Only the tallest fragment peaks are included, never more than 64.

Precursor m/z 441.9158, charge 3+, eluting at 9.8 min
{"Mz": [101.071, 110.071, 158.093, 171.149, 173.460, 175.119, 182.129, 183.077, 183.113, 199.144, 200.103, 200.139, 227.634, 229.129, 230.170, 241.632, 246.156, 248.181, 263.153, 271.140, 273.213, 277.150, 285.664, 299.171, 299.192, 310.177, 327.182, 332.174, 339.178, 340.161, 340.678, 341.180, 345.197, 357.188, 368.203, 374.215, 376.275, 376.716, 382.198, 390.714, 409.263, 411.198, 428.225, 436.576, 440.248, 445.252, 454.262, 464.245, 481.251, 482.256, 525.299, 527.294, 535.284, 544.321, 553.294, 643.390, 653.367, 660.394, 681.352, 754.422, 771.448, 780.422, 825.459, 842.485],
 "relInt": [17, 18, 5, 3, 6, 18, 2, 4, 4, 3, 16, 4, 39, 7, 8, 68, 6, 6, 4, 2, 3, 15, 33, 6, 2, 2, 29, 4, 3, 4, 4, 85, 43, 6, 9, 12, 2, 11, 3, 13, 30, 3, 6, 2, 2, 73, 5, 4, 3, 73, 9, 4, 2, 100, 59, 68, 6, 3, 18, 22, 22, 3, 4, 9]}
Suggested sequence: [+229.1629]-N[+0.9840]HAQVVAQAR, probability 99%
Modified residues: a TMT 6/10/11-plex tag on the N-terminus and deamidation on N1; Molecular formula: C53[13C]4H95N18[15N]O17; Error: -0.2 ppm; Share of listed intensity explained: 79%; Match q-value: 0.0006; Protein: Phosphoglycerate kinase 2 (PGK2, P07205); Position in protein: 323-332; Organism: Homo sapiens
Matched peaks:
175.119: y1
246.156: y2
374.215: y3
445.252: y4
544.321: y5
643.390: y6
771.448: y7
842.485: y8
345.197: b1
482.256: b2
241.632: b2++
553.294: b3
277.150: b3++
681.352: b4
341.180: b4++
780.422: b5
390.714: b5++
440.248: b6++
158.093: y1-NH3
229.129: y2-NH3
357.188: y3-NH3
428.225: y4-NH3
527.294: y5-NH3
754.422: y7-NH3
825.459: y8-NH3
464.245: b2-H2O
535.284: b3-H2O
332.174: b4-H2O++
382.198: b5-NH3++
454.262: a2
525.299: a3
171.149: internal-VV-CO
199.144: internal-VV
200.103: internal-AQ
271.140: internal-AQA
299.171: internal-AQV
101.071: Imm-Q
110.071: Imm-H
230.170: whole tag

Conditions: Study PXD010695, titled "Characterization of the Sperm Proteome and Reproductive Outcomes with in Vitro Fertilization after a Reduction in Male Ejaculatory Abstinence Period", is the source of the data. Organism: Homo sapiens. The protein sample was treated with trypsin for digestion. Instrument: Orbitrap Fusion (fragmentation by HCD).